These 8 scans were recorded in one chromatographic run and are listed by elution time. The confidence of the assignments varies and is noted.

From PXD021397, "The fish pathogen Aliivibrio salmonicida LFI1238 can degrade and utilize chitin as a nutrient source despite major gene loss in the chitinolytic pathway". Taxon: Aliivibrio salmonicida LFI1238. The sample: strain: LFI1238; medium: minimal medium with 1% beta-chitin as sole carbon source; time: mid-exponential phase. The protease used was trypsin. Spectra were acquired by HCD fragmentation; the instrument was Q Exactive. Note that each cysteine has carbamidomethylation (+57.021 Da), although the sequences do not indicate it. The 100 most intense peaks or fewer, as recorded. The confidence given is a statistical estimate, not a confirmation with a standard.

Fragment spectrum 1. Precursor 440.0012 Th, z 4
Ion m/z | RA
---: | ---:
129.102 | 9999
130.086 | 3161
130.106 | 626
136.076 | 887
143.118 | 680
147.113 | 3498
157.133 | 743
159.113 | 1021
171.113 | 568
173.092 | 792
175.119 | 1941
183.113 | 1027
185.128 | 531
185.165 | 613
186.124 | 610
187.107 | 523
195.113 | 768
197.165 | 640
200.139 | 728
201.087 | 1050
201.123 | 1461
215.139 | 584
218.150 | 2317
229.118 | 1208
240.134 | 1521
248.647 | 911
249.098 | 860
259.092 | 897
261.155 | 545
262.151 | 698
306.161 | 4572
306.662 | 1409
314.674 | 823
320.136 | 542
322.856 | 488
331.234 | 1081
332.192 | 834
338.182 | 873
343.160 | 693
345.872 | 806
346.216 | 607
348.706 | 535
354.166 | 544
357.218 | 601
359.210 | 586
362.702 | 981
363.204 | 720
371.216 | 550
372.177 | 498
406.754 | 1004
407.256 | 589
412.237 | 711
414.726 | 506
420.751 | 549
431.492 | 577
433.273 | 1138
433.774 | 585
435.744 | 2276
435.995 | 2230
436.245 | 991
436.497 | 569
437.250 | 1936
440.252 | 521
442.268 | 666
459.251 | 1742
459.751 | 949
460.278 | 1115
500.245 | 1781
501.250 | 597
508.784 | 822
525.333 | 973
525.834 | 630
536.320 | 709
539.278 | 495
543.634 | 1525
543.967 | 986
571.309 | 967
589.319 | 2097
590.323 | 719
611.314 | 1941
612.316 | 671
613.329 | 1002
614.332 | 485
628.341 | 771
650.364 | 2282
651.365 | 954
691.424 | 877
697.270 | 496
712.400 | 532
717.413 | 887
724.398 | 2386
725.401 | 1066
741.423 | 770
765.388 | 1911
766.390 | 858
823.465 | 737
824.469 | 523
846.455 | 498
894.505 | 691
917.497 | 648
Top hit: ELLALGKDAAAKSQWR [60%]
Peak labels:
- y1+, 175.119
- a2+, 215.139
- b8-NH3++, 412.237
- y7-H2O++, 414.726
- b8++, 420.751
- precursor-NH3++++, 435.744
- precursor-NH3++++ isotope, 435.995
- precursor-NH3++++ 2nd isotope, 436.245
- precursor-NH3++++ 3rd isotope, 436.497
- y8++, 459.251
- y8++ isotope, 459.751
- b8-NH3+, 823.465
- b8-NH3+ isotope, 824.469
- y7+, 846.455
- b9-NH3+, 894.505
- y8+, 917.497

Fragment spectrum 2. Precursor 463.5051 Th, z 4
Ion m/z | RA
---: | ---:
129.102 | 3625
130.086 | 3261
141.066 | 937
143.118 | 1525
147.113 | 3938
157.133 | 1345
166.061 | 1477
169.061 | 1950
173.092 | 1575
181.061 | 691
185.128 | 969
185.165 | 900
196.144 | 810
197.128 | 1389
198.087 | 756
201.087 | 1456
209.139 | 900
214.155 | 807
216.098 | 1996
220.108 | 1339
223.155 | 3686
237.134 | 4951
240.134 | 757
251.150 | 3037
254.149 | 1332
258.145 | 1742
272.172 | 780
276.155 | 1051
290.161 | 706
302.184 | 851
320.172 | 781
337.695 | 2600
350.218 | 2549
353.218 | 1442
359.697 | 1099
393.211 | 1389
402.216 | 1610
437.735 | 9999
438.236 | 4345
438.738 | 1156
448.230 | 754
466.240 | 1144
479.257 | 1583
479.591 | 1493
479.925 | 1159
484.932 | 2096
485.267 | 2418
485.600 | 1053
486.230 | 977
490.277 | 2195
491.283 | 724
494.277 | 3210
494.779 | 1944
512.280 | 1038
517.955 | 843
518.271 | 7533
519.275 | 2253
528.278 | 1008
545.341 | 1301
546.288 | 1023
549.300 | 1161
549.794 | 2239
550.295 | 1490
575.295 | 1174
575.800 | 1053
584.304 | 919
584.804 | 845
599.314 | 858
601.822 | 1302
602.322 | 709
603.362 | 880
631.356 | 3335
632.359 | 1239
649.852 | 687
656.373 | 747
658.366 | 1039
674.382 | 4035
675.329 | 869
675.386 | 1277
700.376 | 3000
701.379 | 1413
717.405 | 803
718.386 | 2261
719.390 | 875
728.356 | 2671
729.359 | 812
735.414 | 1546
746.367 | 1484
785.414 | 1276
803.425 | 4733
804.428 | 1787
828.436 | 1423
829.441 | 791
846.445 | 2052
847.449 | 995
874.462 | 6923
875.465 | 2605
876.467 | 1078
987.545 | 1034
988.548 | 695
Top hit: EGLVHISQIAEERIEK [99%]
Peak labels:
- y1-H2O+, 129.102
- y1-NH3+, 130.086
- y1+, 147.113
- int(IA-CO), 157.133
- b2-H2O+, 169.061
- int(AE-CO), 173.092
- int(IA), 185.128
- int(SQ-H2O), 198.087
- int(AE), 201.087
- int(VH-CO), 209.139
- int(SQ), 216.098
- int(HI-CO), 223.155
- int(VH), 237.134
- int(HI), 251.150
- y2-H2O+, 258.145
- y2+, 276.155
- y5++, 337.695
- int(LVH), 350.218
- b7-H2O++, 359.697
- y6-H2O++, 393.211
- y6++, 402.216
- y7++, 437.735
- y7++ isotope, 438.236
- y7++ 2nd isotope, 438.738
- int(HISQ), 466.240
- y12+++, 484.932
- y8-H2O++, 485.267
- int(AEER), 486.230
- y8++, 494.277
- y8++ isotope, 494.779
- y13+++, 517.955
- b5-H2O+, 518.271
- b5-H2O+ isotope, 519.275
- int(EERI), 528.278
- y4+, 545.341
- y9-H2O++, 549.300
- y9-NH3++, 549.794
- y9-NH3++ isotope, 550.295
- y10++, 601.822
- y10++ isotope, 602.322
- b6-H2O+, 631.356
- b6-H2O+ isotope, 632.359
- y11-NH3++, 649.852
- y5-H2O+, 656.373
- y11++, 658.366
- y5+, 674.382
- y5+ isotope, 675.386
- b7-H2O+, 718.386
- b7-H2O+ isotope, 719.390
- y6-H2O+, 785.414
- y6+, 803.425
- y6+ isotope, 804.428
- b8-H2O+, 846.445
- b8-H2O+ isotope, 847.449
- y7+, 874.462
- y7+ isotope, 875.465
- y7+ 2nd isotope, 876.467
- y8+, 987.545
- y8+ isotope, 988.548

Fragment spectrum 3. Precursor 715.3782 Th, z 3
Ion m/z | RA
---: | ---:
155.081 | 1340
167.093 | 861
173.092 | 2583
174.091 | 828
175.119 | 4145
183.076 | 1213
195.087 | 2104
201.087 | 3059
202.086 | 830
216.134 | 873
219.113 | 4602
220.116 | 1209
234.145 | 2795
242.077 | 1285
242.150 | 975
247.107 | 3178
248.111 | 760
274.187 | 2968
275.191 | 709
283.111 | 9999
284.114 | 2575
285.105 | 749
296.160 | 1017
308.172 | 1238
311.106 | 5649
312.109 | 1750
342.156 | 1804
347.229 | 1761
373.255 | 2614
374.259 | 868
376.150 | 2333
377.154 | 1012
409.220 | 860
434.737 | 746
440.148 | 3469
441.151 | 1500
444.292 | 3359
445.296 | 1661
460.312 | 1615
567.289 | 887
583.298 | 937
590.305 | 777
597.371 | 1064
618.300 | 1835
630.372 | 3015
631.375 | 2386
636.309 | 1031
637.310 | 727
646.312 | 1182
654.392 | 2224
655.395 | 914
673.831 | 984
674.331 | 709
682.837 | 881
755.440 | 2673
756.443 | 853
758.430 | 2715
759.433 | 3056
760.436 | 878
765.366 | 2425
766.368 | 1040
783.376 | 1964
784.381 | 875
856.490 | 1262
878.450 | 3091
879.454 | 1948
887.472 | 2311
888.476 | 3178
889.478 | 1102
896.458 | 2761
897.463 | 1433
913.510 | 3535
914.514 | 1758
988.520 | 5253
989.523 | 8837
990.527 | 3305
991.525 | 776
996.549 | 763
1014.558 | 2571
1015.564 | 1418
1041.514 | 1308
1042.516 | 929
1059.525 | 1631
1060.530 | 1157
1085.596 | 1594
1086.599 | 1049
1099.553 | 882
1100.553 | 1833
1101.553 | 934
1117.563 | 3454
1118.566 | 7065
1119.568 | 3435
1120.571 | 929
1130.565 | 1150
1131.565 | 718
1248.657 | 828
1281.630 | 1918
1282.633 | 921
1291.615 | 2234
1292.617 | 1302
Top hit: EALQGHFLYATGTTGHLLSK [99%]
Peak labels:
- a2+, 173.092
- b2-H2O+, 183.076
- b2+, 201.087
- y2-H2O+, 216.134
- y2+, 234.145
- b3-H2O+, 296.160
- int(GHL), 308.172
- int(GHF), 342.156
- y3+, 347.229
- int(TGHL), 409.220
- y4+, 460.312
- y5+, 597.371
- b6-H2O+, 618.300
- b6+, 636.309
- b6+ isotope, 637.310
- y6+, 654.392
- y6+ isotope, 655.395
- y7+, 755.440
- y7+ isotope, 756.443
- b7-H2O+, 765.366
- b7-H2O+ isotope, 766.368
- b7+, 783.376
- b7+ isotope, 784.381
- y8+, 856.490
- b8-H2O+, 878.450
- b8-H2O+ isotope, 879.454
- b8+, 896.458
- b8+ isotope, 897.463
- y9+, 913.510
- y9+ isotope, 914.514
- y10-H2O+, 996.549
- y10+, 1014.558
- y10+ isotope, 1015.564
- b9-H2O+, 1041.514
- b9-H2O+ isotope, 1042.516
- b9+, 1059.525
- b9+ isotope, 1060.530
- y11+, 1085.596
- y11+ isotope, 1086.599
- b10+, 1130.565
- b10+ isotope, 1131.565
- y12+, 1248.657
Further peaks fit a co-eluting peptide: M[Oxidation]YETEQWAVVR/2 at m/z 714.33, with y1+ 175.119, y2+ 274.187, b2+ 311.106, y3+ 373.255, b3+ 440.148, y4+ 444.292, y5+ 630.372, y6+ 758.430, y7+ 887.472, y8+ 988.520, y9+ 1117.563

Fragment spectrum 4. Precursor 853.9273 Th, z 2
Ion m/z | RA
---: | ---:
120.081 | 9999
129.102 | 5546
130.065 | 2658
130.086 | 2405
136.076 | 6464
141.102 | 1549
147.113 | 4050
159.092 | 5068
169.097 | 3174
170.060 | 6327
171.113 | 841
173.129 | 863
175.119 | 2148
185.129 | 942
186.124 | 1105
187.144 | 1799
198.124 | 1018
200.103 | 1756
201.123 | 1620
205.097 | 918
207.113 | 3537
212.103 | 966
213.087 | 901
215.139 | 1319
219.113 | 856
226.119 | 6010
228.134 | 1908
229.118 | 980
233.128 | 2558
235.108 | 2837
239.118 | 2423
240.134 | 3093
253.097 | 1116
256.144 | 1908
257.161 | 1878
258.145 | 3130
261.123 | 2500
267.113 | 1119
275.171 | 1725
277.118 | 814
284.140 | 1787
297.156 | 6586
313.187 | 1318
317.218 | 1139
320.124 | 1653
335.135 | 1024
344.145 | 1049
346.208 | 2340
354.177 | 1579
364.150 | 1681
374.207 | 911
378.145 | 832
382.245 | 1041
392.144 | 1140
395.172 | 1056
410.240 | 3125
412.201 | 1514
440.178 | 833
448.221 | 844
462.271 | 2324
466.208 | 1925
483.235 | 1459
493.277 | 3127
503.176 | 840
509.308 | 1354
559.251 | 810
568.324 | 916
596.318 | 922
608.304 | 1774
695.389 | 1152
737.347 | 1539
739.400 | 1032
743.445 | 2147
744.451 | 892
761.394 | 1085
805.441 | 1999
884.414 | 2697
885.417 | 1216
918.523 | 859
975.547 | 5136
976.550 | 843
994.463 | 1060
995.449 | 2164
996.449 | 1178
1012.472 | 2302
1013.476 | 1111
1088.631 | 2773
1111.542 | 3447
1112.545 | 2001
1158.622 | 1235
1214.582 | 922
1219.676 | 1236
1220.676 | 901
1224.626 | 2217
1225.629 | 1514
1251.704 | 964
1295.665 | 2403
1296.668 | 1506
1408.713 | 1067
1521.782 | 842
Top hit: WPQALVQFEDFAQK [99%]
Peak labels:
- immonium F, 120.081
- y1-H2O+, 129.102
- y1-NH3+, 130.086
- y1+, 147.113
- immonium W, 159.092
- a2+, 256.144
- y2-H2O+, 257.161
- y2-NH3+, 258.145
- y2+, 275.171
- b2+, 284.140
- int(PQA), 297.156
- int(QAL), 313.187
- y3+, 346.208
- int(FED), 392.144
- b3-NH3+, 395.172
- int(PQAL), 410.240
- b3+, 412.201
- b4-NH3+, 466.208
- b4+, 483.235
- y4+, 493.277
- int(PQALV), 509.308
- a5+, 568.324
- b5+, 596.318
- y5+, 608.304
- b6+, 695.389
- y6+, 737.347
- b7-H2O+, 805.441
- y7+, 884.414
- y7+ isotope, 885.417
- y8-H2O+, 994.463
- y8-NH3+, 995.449
- y8-NH3+ isotope, 996.449
- y8+, 1012.472
- y8+ isotope, 1013.476
- y9+, 1111.542
- y9+ isotope, 1112.545
- b10+, 1214.582
- y10+, 1224.626
- y10+ isotope, 1225.629
- y11+, 1295.665
- y11+ isotope, 1296.668

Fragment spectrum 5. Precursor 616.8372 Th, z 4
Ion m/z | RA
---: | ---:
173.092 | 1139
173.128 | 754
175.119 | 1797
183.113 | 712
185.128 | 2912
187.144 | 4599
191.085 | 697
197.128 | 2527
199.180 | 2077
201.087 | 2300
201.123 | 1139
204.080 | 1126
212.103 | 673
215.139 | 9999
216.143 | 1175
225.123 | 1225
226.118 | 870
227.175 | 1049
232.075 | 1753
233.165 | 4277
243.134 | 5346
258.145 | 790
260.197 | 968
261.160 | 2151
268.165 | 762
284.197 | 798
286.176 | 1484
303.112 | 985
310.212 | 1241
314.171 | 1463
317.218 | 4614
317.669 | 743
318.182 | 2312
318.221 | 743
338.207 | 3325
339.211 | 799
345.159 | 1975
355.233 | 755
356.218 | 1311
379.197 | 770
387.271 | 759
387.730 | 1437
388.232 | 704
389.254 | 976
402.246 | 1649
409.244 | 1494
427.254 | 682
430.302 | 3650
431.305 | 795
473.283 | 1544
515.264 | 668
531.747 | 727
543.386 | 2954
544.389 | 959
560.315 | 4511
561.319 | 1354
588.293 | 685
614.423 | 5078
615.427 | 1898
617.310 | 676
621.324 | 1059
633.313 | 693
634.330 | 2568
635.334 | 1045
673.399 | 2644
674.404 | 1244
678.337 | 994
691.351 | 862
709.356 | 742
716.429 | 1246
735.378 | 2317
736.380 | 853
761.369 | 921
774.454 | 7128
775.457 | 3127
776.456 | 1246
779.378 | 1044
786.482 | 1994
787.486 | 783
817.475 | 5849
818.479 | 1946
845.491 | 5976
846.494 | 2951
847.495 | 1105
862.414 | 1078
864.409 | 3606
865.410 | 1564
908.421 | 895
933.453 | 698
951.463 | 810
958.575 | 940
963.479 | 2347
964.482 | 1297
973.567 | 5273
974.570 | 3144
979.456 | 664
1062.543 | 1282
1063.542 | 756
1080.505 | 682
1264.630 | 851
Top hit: EIIAETGAGQHGVATALACALLGLK [90%]
Peak labels:
- a2+, 215.139
- a2+ isotope, 216.143
- b2-H2O+, 225.123
- b2+, 243.134
- y2+, 260.197
- int(TAL-H2O), 268.165
- int(LLG), 284.197
- int(TAL), 286.176
- int(ACA), 303.112
- int(IAE), 314.171
- y3+, 317.218
- y3+ isotope, 318.221
- b3-H2O+, 338.207
- b3-H2O+ isotope, 339.211
- int(LAC), 345.159
- int(ALLG), 355.233
- b3+, 356.218
- y7++, 387.730
- y7++ isotope, 388.232
- b4-H2O+, 409.244
- b4+, 427.254
- y4+, 430.302
- y4+ isotope, 431.305
- y5+, 543.386
- y5+ isotope, 544.389
- y6+, 614.423
- y6+ isotope, 615.427
- b15-H2O++, 709.356
- y7+, 774.454
- y7+ isotope, 775.457
- y7+ 2nd isotope, 776.456
- y8+, 845.491
- y8+ isotope, 846.494
- y8+ 2nd isotope, 847.495
- y9+, 958.575

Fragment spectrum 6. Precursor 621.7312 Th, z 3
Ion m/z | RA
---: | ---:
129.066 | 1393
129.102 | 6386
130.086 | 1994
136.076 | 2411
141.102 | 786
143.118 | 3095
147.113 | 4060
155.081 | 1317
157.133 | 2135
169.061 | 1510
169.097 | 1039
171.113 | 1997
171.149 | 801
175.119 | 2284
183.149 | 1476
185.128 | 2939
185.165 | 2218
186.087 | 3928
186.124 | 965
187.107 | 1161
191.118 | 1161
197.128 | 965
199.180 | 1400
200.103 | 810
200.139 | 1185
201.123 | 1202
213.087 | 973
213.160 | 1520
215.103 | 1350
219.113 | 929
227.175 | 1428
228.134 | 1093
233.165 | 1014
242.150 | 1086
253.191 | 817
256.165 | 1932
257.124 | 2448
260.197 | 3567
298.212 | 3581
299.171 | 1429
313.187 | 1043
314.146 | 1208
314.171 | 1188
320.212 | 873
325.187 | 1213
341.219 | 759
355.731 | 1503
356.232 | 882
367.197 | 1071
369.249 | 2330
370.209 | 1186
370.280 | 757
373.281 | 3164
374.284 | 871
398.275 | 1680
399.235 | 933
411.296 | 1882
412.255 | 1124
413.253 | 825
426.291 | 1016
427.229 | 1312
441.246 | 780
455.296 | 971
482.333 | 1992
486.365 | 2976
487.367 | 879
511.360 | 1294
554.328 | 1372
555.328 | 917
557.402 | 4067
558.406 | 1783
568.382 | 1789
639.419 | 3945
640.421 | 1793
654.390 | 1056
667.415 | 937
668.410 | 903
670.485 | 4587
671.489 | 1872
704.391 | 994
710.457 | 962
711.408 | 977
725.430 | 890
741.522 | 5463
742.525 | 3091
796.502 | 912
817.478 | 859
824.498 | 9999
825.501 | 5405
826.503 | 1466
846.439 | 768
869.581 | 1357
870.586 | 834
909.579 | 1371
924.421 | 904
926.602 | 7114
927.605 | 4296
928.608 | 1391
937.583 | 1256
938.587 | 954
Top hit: KVAVIGAAGGIGQALALLLK [99%]
Peak labels:
- y1-H2O+, 129.102
- y1-NH3+, 130.086
- b3-H2O++, 141.102
- y1+, 147.113
- int(AGG), 186.087
- int(GAA), 200.103
- int(GGI), 228.134
- int(IGA), 242.150
- int(ALA), 256.165
- int(GQA), 257.124
- y2+, 260.197
- int(LAL), 298.212
- int(IGQ), 299.171
- int(QAL), 313.187
- b7++, 320.212
- int(AVIG), 341.219
- b8++, 355.731
- b8++ isotope, 356.232
- int(ALAL), 369.249
- int(IGQA), 370.209
- a4+, 370.280
- y3+, 373.281
- y3+ isotope, 374.284
- b4+, 398.275
- int(LALL), 411.296
- y9-NH3++, 455.296
- y4+, 486.365
- y4+ isotope, 487.367
- b5+, 511.360
- y5+, 557.402
- y5+ isotope, 558.406
- b6+, 568.382
- b7+, 639.419
- b7+ isotope, 640.421
- y6+, 670.485
- y6+ isotope, 671.489
- b8+, 710.457
- y7+, 741.522
- y7+ isotope, 742.525
- a10+, 796.502
- b10+, 824.498
- b10+ isotope, 825.501
- b10+ 2nd isotope, 826.503
- y8+, 869.581
- y8+ isotope, 870.586
- y9-NH3+, 909.579
- y9+, 926.602
- y9+ isotope, 927.605
- y9+ 2nd isotope, 928.608
- b11+, 937.583
- b11+ isotope, 938.587

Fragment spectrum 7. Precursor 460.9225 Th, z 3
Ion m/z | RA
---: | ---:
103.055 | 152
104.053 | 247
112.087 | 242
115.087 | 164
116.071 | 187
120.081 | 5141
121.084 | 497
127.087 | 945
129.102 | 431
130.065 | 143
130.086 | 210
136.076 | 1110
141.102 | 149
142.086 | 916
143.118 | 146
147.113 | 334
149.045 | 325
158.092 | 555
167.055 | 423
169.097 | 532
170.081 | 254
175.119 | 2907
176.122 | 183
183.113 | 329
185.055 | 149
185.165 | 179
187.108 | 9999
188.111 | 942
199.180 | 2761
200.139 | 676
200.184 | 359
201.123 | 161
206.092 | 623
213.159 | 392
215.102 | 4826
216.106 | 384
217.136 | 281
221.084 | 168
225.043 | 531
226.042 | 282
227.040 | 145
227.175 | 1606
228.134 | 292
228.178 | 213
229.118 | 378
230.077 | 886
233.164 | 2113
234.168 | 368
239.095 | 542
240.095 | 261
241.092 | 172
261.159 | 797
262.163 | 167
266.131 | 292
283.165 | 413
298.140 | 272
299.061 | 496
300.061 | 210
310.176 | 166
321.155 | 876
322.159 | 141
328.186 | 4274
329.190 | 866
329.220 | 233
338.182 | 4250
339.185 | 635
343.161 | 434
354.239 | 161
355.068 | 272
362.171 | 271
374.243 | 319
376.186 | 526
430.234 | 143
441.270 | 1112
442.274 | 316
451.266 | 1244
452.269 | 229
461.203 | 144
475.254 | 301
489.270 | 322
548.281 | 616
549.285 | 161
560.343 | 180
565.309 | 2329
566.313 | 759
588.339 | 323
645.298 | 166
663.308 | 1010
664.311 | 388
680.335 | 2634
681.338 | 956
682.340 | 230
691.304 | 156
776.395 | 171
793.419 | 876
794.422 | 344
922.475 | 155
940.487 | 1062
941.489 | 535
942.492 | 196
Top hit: DVLLFIDNIYR [99%]
Peak labels:
- immonium R-NH3, 112.087
- immonium F, 120.081
- immonium F isotope, 121.084
- immonium Y, 136.076
- y1-NH3+, 158.092
- y1+, 175.119
- y1+ isotope, 176.122
- int(VL-CO), 185.165
- a2+, 187.108
- a2+ isotope, 188.111
- int(LL-CO), 199.180
- int(NI-CO), 200.139
- int(LL-CO) isotope, 200.184
- int(ID-CO), 201.123
- int(VL), 213.159
- b2+, 215.102
- b2+ isotope, 216.106
- int(LL), 227.175
- int(NI), 228.134
- int(LL) isotope, 228.178
- int(ID), 229.118
- int(DN), 230.077
- int(LF-CO), 233.164
- int(LF-CO) isotope, 234.168
- int(LF), 261.159
- int(LF) isotope, 262.163
- b3-H2O+, 310.176
- y2-NH3+, 321.155
- y2-NH3+ isotope, 322.159
- b3+, 328.186
- b3+ isotope, 329.190
- y2+, 338.182
- y2+ isotope, 339.185
- int(IDN), 343.161
- int(LLF), 374.243
- int(FID), 376.186
- b4+, 441.270
- b4+ isotope, 442.274
- y3+, 451.266
- y3+ isotope, 452.269
- int(LFID), 489.270
- y4-NH3+, 548.281
- y4-NH3+ isotope, 549.285
- a5+, 560.343
- y4+, 565.309
- y4+ isotope, 566.313
- b5+, 588.339
- y5-NH3+, 663.308
- y5-NH3+ isotope, 664.311
- y5+, 680.335
- y5+ isotope, 681.338
- y5+ 2nd isotope, 682.340
- y6-NH3+, 776.395
- y6+, 793.419
- y6+ isotope, 794.422
- y7-H2O+, 922.475
- y7+, 940.487
- y7+ isotope, 941.489
- y7+ 2nd isotope, 942.492

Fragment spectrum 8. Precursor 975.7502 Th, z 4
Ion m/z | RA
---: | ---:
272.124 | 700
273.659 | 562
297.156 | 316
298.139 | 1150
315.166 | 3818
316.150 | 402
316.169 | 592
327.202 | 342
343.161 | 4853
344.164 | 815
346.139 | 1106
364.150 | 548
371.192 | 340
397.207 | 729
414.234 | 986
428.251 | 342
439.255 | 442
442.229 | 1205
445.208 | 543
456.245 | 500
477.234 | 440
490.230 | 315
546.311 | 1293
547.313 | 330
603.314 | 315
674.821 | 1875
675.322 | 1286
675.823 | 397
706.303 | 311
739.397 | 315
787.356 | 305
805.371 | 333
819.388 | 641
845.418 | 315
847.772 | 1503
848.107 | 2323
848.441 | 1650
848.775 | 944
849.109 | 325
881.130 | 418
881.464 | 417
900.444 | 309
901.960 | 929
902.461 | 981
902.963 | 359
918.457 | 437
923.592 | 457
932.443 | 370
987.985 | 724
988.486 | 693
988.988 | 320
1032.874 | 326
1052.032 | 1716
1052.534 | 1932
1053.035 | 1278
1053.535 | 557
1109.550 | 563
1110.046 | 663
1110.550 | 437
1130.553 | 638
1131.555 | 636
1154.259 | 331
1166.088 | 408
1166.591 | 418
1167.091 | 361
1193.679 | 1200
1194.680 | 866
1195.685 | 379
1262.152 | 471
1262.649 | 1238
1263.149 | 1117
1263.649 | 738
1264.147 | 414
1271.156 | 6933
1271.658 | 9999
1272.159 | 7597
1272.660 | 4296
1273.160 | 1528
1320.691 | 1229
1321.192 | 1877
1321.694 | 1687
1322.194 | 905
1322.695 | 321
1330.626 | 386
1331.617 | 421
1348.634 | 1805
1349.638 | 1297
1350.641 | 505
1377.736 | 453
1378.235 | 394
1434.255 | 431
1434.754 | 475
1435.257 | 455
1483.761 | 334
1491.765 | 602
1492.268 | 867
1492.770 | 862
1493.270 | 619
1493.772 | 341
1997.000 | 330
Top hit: AGDVVDTFIDNLVPLLDKGDIIIDGGNTNFPDTNRR [99%]
Peak labels:
- int(GDV), 272.124
- y4++, 273.659
- int(VDT-H2O), 298.139
- a4+, 315.166
- int(VDT), 316.150
- a4+ isotope, 316.169
- int(NLV), 327.202
- b4+, 343.161
- b4+ isotope, 344.164
- int(DTF-H2O), 346.139
- int(DTF), 364.150
- int(GDVV), 371.192
- a5+, 414.234
- int(PLLD), 439.255
- b5+, 442.229
- int(IDNL), 456.245
- int(DTFI), 477.234
- int(FIDN), 490.230
- y4+, 546.311
- y4+ isotope, 547.313
- y12++, 674.821
- y12++ isotope, 675.322
- y12++ 2nd isotope, 675.823
- b8-H2O+, 787.356
- b8+, 805.371
- y15++, 845.418
- y23+++, 847.772
- y23+++ isotope, 848.107
- y23+++ 2nd isotope, 848.441
- y23+++ 3rd isotope, 848.775
- b9-H2O+, 900.444
- y16++, 901.960
- y16++ isotope, 902.461
- y16++ 2nd isotope, 902.963
- b9+, 918.457
- y18++, 987.985
- y18++ isotope, 988.486
- y18++ 2nd isotope, 988.988
- y19++, 1052.032
- y19++ isotope, 1052.534
- y19++ 2nd isotope, 1053.035
- y19++ 3rd isotope, 1053.535
- y20++, 1109.550
- y20++ isotope, 1110.046
- y20++ 2nd isotope, 1110.550
- y21++, 1166.088
- y21++ isotope, 1166.591
- y21++ 2nd isotope, 1167.091
- y23-H2O++, 1262.152
- y23-NH3++, 1262.649
- y23-NH3++ isotope, 1263.149
- y23-NH3++ 2nd isotope, 1263.649
- y23-NH3++ 3rd isotope, 1264.147
- y23++, 1271.156
- y23++ isotope, 1271.658
- y23++ 2nd isotope, 1272.159
- y23++ 3rd isotope, 1272.660
- y24++, 1320.691
- y24++ isotope, 1321.192
- y24++ 2nd isotope, 1321.694
- y24++ 3rd isotope, 1322.194
- y12-H2O+, 1330.626
- y12-NH3+, 1331.617
- y12+, 1348.634
- y12+ isotope, 1349.638
- y12+ 2nd isotope, 1350.641
- y26++, 1434.255
- y26++ isotope, 1434.754
- y26++ 2nd isotope, 1435.257
- y27++, 1491.765
- y27++ isotope, 1492.268
- y27++ 2nd isotope, 1492.770
- y27++ 3rd isotope, 1493.270